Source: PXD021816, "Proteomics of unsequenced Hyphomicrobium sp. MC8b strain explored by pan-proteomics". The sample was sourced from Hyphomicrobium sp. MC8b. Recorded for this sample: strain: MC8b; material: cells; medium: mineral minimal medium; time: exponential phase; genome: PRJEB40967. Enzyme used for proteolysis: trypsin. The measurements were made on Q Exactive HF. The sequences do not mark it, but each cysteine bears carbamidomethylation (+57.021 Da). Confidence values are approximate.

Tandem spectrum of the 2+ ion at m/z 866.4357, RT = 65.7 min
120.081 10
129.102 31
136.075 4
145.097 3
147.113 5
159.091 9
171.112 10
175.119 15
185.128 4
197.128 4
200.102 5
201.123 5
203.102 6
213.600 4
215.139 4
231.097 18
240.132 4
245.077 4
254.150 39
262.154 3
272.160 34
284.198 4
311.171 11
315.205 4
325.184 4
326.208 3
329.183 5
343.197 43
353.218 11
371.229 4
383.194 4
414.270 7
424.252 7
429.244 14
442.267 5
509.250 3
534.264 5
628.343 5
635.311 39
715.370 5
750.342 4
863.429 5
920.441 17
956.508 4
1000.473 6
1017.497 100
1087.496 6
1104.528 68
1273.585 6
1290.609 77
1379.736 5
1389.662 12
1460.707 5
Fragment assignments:
| m/z | ion |
|---|---|
| 175.119 | y1+ +R |
| 262.154 | y2+ +S |
| 534.264 | y5+ +TGN |
| 635.311 | y6+ +T |
| 750.342 | y7+ +D |
| 863.429 | y8+ +L |
| 920.441 | y9+ +G |
| 1017.497 | y10+ +P |
| 509.250 | y10++ |
| 1104.528 | y11+ +S |
| 1290.609 | y12+ +W |
| 1389.662 | y13+ +V |
| 1460.707 | y14+ +A |
| 272.160 | b3+ +ASI |
| 343.197 | b4+ +A |
| 442.267 | b5+ +V |
| 628.343 | b6+ +W |
| 715.370 | b7+ +S |
| 1000.473 | y10-NH3+ |
| 1087.496 | y11-NH3+ |
| 1273.585 | y12-NH3+ |
| 254.150 | b3-H2O+ |
| 325.184 | b4-H2O+ |
| 424.252 | b5-H2O+ |
| 315.205 | a4+ |
| 414.270 | a5+ |
| 171.112 | int AV |
| 185.128 | int IA |
| 201.123 | int SI |
| 203.102 | int TT |
| 284.198 | int IAV |
| 371.229 | int SIAV |
| 383.194 | int PGLD |
| 159.091 | immonium W |
Possible identities:
#1 ASIAVWSPGLDTTGNSR [very high]
Chemical formula: C74H118N22O26
Precursor mass error: -1.1 ppm
Share of listed intensity explained: 79%
Bond coverage: 12 of 16
Measured neutral mass: 1730.857 Da